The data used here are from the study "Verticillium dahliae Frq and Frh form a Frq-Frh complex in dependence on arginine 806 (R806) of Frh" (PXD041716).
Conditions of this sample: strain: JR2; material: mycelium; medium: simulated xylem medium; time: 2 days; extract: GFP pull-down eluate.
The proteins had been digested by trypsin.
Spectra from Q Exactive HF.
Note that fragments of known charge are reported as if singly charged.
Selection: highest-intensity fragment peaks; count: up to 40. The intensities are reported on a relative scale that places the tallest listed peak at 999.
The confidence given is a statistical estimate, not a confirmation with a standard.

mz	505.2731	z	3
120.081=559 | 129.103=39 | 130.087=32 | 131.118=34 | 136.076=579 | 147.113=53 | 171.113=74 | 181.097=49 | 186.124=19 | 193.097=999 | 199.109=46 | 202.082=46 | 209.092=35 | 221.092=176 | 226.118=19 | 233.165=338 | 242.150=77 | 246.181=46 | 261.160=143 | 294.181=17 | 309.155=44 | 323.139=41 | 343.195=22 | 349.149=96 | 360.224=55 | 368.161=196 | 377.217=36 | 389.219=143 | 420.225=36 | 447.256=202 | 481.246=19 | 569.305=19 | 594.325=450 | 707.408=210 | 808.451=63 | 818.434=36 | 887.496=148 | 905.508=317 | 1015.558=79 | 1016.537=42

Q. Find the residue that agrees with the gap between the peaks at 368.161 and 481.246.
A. The observed gap, 113.085, agrees with the residue mass of leucine or isoleucine (L/I), 113.084.

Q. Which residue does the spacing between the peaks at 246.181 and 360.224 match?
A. The observed gap, 114.043, agrees with the residue mass of asparagine (N), 114.043.

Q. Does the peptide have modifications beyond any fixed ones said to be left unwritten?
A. None.

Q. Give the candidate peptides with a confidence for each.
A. GYFIQPTIFSNVK 99%

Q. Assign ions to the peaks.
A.
mz,ion
147.113,y1+
246.181,y2+
360.224,y3+
447.256,y4+
594.325,y5+
707.408,y6+
808.451,y7+
905.508,y8+
221.092,b2+
368.161,b3+
481.246,b4+
129.103,y1-H2O+
130.087,y1-NH3+
343.195,y3-NH3+
887.496,y8-H2O+
1015.558,y9-H2O+
1016.537,y9-NH3+
193.097,a2+
171.113,internal-PT-CO
181.097,internal-PT-H2O
199.109,internal-PT
202.082,internal-SN
226.118,internal-QP
233.165,internal-FI-CO
242.150,internal-IQ
261.160,internal-FI
349.149,internal-FSN
389.219,internal-FIQ
120.081,immonium F
136.076,immonium Y